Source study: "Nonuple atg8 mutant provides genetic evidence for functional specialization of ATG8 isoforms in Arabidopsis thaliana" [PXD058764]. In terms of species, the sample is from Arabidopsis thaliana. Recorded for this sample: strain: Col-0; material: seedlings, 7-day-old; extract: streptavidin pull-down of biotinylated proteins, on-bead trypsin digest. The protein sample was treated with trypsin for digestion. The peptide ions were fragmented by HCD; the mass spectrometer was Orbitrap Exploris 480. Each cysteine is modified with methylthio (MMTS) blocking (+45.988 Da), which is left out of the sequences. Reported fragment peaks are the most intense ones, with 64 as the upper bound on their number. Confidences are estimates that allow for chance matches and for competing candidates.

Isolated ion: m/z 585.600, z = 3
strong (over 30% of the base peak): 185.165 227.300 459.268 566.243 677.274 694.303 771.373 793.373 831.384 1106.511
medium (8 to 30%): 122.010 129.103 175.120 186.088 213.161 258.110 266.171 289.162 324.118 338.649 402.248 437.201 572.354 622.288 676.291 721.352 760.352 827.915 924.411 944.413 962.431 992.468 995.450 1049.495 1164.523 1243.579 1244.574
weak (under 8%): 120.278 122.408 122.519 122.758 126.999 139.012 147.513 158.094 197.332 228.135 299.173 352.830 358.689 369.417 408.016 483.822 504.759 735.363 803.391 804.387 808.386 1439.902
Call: SKAEQSEAMVQEICR (prob. 98%)
Calculated monoisotopic mass: 1753.7797 Da
Explained intensity: 41%
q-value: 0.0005
Measured neutral mass: 1753.778 Da
Interpreted peaks: y1-NH3+ at 158.09, y1+ at 175.12, y2+ at 324.12, y5-H2O++ at 338.65, y3+ at 437.20, y4+ at 566.24, y5-H2O+ at 676.29, y5-NH3+ at 677.27, y5+ at 694.30, b7+ at 760.35, y6+ at 793.37, a8+ at 803.39, a8+ isotope at 804.39, b8+ at 831.38, y7+ at 924.41, b9-H2O+ at 944.41, b9+ at 962.43, y8+ at 995.45